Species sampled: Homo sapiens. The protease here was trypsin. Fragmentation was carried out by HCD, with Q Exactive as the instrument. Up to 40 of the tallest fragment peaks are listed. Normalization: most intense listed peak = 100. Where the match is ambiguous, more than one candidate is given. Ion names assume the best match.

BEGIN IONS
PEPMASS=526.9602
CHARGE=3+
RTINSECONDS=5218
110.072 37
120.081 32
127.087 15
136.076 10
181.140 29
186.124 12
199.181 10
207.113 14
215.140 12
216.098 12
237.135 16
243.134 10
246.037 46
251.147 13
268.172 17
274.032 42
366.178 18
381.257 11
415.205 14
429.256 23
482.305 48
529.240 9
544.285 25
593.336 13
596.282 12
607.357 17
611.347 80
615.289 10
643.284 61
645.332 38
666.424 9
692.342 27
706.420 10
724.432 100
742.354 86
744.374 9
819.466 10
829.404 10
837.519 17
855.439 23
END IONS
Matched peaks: 181.140 [y1 +R[Label:13C(6)]] | 268.172 [y2 +S] | 381.257 [y3 +L] | 482.305 [y4 +T] | 611.347 [y5 +E] | 724.432 [y6 +L] | 837.519 [y7 +L] | 237.135 [b2 +VH] | 366.178 [b3 +E] | 529.240 [b4 +Y] | 643.284 [b5 +N] | 742.354 [b6 +V] | 855.439 [b7 +L] | 251.147 [y2-NH3] | 593.336 [y5-H2O] | 706.420 [y6-H2O] | 615.289 [a5] | 215.140 [internal TL] | 243.134 [internal LE] | 110.072 [imm H] | 136.076 [imm Y]
What it could be:
* VHEYNVLLETLSR[Label:13C(6)] - 0.99
Modifications: a heavy SILAC label on R13
Elemental formula: C64[13C]6H113N19O22
Calculated monoisotopic mass: 1577.8509 Da
Error: +5.0 ppm
Intensity explained: 63%
Protein: Alpha-2-macroglobulin receptor-associated protein (LRPAP1, P30533)